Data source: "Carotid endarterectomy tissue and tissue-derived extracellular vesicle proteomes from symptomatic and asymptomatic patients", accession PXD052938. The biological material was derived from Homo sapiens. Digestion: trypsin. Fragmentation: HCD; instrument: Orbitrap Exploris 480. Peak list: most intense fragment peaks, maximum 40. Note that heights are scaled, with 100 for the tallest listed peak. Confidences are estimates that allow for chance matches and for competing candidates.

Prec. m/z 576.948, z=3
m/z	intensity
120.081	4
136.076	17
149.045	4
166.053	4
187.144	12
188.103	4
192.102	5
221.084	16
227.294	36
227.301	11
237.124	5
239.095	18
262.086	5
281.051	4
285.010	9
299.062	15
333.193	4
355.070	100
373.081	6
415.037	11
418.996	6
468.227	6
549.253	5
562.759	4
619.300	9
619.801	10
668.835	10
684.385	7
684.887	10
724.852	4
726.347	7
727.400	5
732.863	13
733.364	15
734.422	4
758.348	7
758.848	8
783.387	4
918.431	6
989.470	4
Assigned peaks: y9++ 562.759, y10++ +L 619.300, y11++ +V 668.835, y12++ +Q 732.863, y13++ +T 783.387, a2+ 237.124, immonium Y 136.076, y10++ isotope 619.801, y12++ isotope 733.364
ID: YTQVLW[Trp->Kynurenin]SGSEDQRR
Confidence in the match: 35%
Neutral mass: 1727.822 Da